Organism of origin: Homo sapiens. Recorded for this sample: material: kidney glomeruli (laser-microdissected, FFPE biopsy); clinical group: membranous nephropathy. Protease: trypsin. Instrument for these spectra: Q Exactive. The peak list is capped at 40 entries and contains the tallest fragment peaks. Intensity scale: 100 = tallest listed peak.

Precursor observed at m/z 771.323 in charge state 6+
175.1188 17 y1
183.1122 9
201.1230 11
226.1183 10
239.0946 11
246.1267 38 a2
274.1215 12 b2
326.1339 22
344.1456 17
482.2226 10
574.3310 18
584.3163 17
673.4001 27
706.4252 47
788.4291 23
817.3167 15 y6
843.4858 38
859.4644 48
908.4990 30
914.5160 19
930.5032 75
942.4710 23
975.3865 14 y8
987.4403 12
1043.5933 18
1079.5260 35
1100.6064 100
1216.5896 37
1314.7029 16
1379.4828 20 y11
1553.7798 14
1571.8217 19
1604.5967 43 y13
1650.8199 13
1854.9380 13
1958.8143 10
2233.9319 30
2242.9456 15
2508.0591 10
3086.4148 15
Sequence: C(+57.02)LPGHWGLSHDLLGC(+57.02)RPC(+57.02)DC(+57.02)DVGGALDPQC(+57.02)DEGTGQC(+57.02)HC(+57.02)R
Estimated confidence: toss-up
Precursor neutral mass: 4621.894 Da